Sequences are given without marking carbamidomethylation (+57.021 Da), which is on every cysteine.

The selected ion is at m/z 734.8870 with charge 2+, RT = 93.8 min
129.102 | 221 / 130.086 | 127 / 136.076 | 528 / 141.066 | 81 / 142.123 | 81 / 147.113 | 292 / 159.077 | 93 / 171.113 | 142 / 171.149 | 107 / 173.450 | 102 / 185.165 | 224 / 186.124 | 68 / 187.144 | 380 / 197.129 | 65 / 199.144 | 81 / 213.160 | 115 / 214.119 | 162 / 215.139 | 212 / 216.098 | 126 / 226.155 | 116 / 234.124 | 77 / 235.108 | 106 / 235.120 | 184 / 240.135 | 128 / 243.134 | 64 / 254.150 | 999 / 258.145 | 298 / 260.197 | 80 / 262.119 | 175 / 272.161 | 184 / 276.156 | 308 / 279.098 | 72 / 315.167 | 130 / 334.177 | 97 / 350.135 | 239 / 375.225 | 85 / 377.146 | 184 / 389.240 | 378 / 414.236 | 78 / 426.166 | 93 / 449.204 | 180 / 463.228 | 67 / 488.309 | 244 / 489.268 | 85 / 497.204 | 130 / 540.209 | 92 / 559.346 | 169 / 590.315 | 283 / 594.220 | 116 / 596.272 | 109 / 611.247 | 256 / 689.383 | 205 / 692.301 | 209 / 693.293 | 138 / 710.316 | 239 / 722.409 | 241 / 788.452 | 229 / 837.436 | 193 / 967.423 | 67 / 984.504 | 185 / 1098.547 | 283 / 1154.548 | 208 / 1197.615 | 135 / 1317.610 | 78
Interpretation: GTIVNFDYAVIEK (almost certain)
Theoretical neutral mass: 1467.7609 Da | Precursor mass error: -1.0 ppm | Cleavages seen: 11 of 12 | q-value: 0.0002 | Source protein: Alpha-2-macroglobulin family protein (HMPREF0397_0223, D5RAI8) | Position in protein: 518-530 | Organism: Fusobacterium nucleatum | Precursor neutral mass: 1467.759 Da | Order not shown by the fragments: G1-T2
Ion assignments: 129.102: y1-H2O | 130.086: y1-NH3 | 136.076: immonium Y | 141.066: b2-H2O | 147.113: y1 | 159.077: b2 | 171.113: internal AV | 185.165: internal IV-CO | 186.124: internal VN-CO | 213.160: internal IV | 214.119: internal VN | 234.124: internal NF-CO | 235.108: internal YA | 243.134: internal IE | 254.150: b3-H2O | 258.145: y2-H2O | 262.119: internal NF | 272.161: b3 | 276.156: y2 | 279.098: internal DY | 334.177: internal YAV | 350.135: internal DYA | 377.146: internal NFD | 389.240: y3 | 426.166: internal FDY | 449.204: internal DYAV | 488.309: y4 | 497.204: internal FDYA | 540.209: internal NFDY | 559.346: y5 | 722.409: y6 | 837.436: y7 | 984.504: y8 | 1098.547: y9 | 1197.615: y10
Probably mixed in: LTFTPHIDGGDYVVVTNVEK/3 at m/z 735.38, with 215.139: b2 | 375.225: y3 | 489.268: y4 | 590.315: y5 | 689.383: y6 | 788.452: y7 | 1154.548: b11 | 1317.610: b12

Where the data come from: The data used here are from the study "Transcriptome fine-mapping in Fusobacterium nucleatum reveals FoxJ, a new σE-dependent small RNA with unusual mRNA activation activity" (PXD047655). Organism(s): Fusobacterium nucleatum subsp. nucleatum ATCC 23726. Recorded for this sample: strain: ATCC 23726; material: cells; genome: NZ_CP028109.1. The digestion used trypsin. Note that the data were acquired on Orbitrap Fusion with HCD fragmentation.